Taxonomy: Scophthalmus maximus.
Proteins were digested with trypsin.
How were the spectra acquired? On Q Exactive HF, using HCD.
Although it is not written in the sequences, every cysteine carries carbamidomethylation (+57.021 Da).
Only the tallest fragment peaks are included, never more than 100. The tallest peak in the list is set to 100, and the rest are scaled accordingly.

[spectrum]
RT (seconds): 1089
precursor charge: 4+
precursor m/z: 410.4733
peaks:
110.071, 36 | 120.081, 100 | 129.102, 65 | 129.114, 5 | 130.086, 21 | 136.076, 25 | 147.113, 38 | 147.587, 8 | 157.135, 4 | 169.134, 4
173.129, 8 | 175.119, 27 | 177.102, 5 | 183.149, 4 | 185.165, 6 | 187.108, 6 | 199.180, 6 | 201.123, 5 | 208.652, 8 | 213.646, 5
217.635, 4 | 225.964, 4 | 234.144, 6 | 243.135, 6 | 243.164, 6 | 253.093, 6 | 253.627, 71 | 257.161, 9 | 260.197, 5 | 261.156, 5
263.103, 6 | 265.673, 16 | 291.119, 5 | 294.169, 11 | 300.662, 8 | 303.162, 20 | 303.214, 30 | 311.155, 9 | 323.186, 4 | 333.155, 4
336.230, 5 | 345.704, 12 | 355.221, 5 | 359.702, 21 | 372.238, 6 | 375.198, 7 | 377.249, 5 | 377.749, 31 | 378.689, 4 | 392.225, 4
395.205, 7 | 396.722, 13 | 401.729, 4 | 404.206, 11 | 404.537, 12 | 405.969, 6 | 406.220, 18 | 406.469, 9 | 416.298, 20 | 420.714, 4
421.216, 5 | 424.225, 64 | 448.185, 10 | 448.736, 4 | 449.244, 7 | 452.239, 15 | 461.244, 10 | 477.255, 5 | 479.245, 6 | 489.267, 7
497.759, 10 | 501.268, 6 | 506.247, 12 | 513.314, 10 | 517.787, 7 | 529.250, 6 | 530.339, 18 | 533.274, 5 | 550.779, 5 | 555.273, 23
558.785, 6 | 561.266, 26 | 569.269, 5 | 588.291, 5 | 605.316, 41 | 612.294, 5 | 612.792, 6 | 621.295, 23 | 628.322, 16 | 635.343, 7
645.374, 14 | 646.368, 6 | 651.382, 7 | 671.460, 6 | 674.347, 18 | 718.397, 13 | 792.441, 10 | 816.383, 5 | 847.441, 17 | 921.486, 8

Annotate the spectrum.
175.119  y1
303.214  y2
416.298  y3
208.652  y3++
530.339  y4
265.673  y4++
645.374  y5
323.186  y5++
792.441  y6
396.722  y6++
921.486  y7
461.244  y7++
517.787  y8++
449.244  y11+++
501.268  y12+++
294.169  b2
147.587  b2++
506.247  b4
253.627  b4++
605.316  b5
303.162  b5++
718.397  b6
359.702  b6++
847.441  b7
424.225  b7++
497.759  b8++
555.273  b9++
612.294  b10++
513.314  y4-NH3
257.161  y4-NH3++
452.239  y7-H2O++
187.108  b3-H2O++
588.291  b5-NH3
405.969  parent-H2O++++
406.220  parent-NH3++++
243.135  int. IE
263.103  int. FD
110.071  immonium H
120.081  immonium F
129.114  immonium R
406.469  parent-NH3++++ isotope
612.792  b10++ isotope

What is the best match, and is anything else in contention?
HRPDVIEFDNLKR
Conf.: high, 99%

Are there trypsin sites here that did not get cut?
1 altogether: after K12.